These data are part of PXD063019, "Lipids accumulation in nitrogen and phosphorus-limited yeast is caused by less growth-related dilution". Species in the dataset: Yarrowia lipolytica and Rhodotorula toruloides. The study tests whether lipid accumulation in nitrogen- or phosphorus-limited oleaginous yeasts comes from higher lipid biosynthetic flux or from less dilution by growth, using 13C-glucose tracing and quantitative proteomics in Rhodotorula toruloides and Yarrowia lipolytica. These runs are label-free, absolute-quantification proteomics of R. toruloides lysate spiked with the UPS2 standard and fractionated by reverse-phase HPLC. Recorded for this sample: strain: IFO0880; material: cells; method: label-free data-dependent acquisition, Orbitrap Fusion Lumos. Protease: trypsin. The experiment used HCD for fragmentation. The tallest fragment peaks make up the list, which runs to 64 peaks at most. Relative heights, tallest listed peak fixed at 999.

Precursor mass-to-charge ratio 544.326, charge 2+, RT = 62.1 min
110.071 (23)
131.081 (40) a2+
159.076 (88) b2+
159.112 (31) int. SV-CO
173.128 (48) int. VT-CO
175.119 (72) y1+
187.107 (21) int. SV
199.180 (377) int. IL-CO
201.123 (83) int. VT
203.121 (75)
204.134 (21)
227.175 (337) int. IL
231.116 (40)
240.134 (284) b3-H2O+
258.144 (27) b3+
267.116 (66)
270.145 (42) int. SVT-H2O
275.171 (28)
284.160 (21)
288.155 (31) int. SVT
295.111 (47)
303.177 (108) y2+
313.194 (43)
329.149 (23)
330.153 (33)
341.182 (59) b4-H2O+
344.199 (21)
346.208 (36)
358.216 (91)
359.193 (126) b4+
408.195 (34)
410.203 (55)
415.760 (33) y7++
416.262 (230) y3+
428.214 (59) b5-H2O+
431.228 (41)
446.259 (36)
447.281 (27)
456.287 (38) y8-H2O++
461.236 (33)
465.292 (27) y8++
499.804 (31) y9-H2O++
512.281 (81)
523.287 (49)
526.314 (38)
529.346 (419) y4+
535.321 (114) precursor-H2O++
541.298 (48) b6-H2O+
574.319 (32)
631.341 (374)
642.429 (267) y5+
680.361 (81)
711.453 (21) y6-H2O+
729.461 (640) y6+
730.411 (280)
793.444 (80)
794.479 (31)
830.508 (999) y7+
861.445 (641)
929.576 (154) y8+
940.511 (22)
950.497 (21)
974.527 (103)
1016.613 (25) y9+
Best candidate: ASVTSILLQR (confidence 0.99)
Modified residues: none
Share of listed intensity explained: 65%
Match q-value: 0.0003
Observed mass: 1086.637 Da
Residues whose order the peaks leave open: none